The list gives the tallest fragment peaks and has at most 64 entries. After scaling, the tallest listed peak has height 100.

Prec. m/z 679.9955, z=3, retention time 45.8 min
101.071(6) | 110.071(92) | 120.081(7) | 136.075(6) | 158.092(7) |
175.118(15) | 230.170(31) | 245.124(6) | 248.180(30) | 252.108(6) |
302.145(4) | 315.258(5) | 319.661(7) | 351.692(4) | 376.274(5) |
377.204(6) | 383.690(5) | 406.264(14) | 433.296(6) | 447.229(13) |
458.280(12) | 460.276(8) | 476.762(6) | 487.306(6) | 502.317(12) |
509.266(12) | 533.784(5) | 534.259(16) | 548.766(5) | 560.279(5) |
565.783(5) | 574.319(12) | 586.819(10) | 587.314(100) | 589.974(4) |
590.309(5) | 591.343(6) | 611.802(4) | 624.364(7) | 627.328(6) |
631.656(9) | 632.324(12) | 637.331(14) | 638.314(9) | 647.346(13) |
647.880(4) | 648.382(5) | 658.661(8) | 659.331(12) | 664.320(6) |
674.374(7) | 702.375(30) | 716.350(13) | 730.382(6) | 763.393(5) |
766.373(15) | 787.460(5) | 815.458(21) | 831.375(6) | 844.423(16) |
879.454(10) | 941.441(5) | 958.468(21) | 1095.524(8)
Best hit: [+229.1629]-M[+15.9949]FNQLHNNM[+15.9949]LSGAGSR, very strong
Calculated monoisotopic mass: 2036.9723 Da
Intensity explained: 49%
Cleavages seen: 9 of 15
Taxon: Mus musculus
Measured neutral mass: 2036.965 Da
Fragment ions: 101.071 Q immonium; 110.071 H immonium; 120.081 F immonium; 158.092 y1-NH3; 175.118 y1; 230.170 intact tag; 245.124 y2-NH3; 302.145 y3-NH3; 377.204 b1; 447.229 y5; 460.276 b2-CH4SO; 534.259 y6; 565.783 b7²⁺; 574.319 b3-CH4SO; 638.314 b3; 647.346 y7; 658.661 prec-CH4SO³⁺; 702.375 b4-CH4SO; 730.382 y8-CH4SO; 766.373 b4; 815.458 b5-CH4SO; 844.423 y9-CH4SO; 879.454 b5; 958.468 y10-CH4SO; 1095.524 y11-CH4SO

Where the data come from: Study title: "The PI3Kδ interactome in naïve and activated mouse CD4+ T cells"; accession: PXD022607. Material from Mus musculus was analysed. The sample: material: CD4+ T cell blasts; extract: streptavidin affinity purification; mixed: p110δ-AviTag vs control pull-down, unstimulated vs TCR-stimulated. enzyme=trypsin. Spectra were recorded on Q Exactive Plus using HCD fragmentation.